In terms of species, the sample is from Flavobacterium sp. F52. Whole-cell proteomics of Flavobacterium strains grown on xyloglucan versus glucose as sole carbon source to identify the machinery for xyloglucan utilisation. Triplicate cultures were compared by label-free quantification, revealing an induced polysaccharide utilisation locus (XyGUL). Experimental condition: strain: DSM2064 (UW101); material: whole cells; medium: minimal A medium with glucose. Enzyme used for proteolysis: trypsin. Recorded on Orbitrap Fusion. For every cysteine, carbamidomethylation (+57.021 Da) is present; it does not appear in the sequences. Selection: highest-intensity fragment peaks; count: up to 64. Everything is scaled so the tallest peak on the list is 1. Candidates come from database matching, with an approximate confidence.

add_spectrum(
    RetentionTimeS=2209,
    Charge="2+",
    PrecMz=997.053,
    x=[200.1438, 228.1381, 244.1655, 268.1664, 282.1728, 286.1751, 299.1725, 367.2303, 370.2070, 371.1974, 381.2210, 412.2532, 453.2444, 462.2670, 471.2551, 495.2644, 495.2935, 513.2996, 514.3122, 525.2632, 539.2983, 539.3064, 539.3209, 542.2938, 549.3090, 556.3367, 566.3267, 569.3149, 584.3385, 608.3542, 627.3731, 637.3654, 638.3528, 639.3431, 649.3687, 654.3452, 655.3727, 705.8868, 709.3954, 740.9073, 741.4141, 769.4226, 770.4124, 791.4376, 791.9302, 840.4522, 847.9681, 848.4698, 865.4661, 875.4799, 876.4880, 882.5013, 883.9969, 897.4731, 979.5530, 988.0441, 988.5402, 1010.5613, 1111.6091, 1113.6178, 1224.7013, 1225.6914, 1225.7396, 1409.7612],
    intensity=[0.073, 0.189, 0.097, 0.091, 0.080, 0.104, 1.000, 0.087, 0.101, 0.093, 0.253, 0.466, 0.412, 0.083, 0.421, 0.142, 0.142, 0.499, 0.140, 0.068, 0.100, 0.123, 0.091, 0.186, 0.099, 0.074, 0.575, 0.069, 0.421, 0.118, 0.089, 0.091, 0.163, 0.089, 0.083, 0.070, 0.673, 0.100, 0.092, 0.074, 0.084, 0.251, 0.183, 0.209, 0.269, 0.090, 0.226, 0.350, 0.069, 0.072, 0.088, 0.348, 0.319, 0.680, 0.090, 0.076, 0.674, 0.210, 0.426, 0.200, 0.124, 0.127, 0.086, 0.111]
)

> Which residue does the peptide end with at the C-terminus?
Lysine, i.e. K.

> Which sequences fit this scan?
NIAITAANLTISTTINHPK
Match probability: 99%
Also possible: none found

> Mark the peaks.
| m/z | ion |
|---|---|
| 299.1725 | b3 |
| 897.4731 | y8 |
| 988.5402 | parent-NH3++ |
| 655.3727 | b7 |
| 566.3267 | b6-H2O |
| 513.2996 | b5 |
| 412.2532 | b4 |
| 1111.6091 | y10 |
| 584.3385 | b6 |
| 848.4698 | y16++ iso1 |
| 882.5013 | b9 |
| 381.2210 | y3 |
| 769.4226 | b8 |
| 847.9681 | y16++ |
| 1010.5613 | y9 |
| 791.4376 | y15++ |
| 228.1381 | b2 |
| 638.3528 | b7-NH3 |
| 495.2644 | y4 |
| 495.2935 | b5-H2O |
| 1224.7013 | y11 |
| 608.3542 | y5 |
| 1409.7612 | y13 |
| 286.1751 | int(AIT) |
| 370.2070 | int(AANL) |
| 244.1655 | y2 |
| 709.3954 | y6 |
| 268.1664 | int(AIT-H2O) |
| 637.3654 | b7-H2O |
| 741.4141 | y14++ iso1 |
| 988.0441 | parent-H2O++ |
| 740.9073 | y14++ |
| 875.4799 | b17++ |
| 865.4661 | b9-NH3 |

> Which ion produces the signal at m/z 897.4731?
The signal at m/z 897.4731 is annotated y8: the last 8 residues (STTINHPK), charge 1+.

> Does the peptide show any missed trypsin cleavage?
None present.

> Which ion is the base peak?
The signal at m/z 299.1725 is annotated b3: the first 3 residues (NIA), charge 1+.

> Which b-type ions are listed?
b2, b3, b4, b5, b6, b7, b8, b9 and b17.